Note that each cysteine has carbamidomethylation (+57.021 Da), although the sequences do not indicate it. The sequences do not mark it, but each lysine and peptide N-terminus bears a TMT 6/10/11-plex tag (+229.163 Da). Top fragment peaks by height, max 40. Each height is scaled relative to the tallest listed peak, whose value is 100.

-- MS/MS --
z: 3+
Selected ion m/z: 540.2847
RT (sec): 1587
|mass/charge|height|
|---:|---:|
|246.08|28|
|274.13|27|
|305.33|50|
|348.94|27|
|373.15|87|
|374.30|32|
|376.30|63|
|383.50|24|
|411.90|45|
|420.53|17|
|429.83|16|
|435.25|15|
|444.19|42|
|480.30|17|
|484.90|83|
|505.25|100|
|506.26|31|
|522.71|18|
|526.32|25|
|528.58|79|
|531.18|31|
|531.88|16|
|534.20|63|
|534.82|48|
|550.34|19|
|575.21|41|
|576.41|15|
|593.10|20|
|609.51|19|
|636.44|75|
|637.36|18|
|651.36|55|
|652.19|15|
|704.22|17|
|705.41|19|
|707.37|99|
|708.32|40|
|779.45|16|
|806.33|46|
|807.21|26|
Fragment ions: 435.25 is y3 +IFR, 550.34 is y4 +D, 651.36 is y5 +T, 779.45 is y6 +Q, 480.30 is b2 +HL, 609.51 is b3 +E, 305.33 is b3 2+, 348.94 is b4 2+ +S, 420.53 is b6 2+ +SG, 484.90 is b7 2+ +Q, 593.10 is b9 2+ +TD, 526.32 is b8-H2O 2+, 652.19 is y5 isotope
Top candidate: HLESSGQTDIFR
How sure: confident, 99%
Other contenders: nothing close
Modified residues: only the fixed ones | Molecular formula: C67[13C]4H112N19[15N]O23 | Precursor mass error: +0.6 ppm | Intensity explained: 25% | Backbone bonds with an ion: 7 of 11 | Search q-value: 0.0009 | Source protein: Spermatogenesis-defective protein 39 homolog (Vipas39, Q8BGQ1) | Location: 307-318 | Taxon: Mus musculus | Precursor neutral mass: 1617.832 Da | Order not shown by the fragments: H1-L2, S5-G6, I10-R12

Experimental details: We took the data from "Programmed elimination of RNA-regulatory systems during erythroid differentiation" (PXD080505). Organisms in this study: Homo sapiens and Mus musculus. Sample conditions: material: sorted blood reticulocytes; method: TMT multiplexed, SPS-MS3 with FAIMS; fraction: BPRP fraction 12. Proteolysis was carried out with trypsin. The experiment used CID for fragmentation. Fragment masses are of low resolution, good to about 0.5 m/z.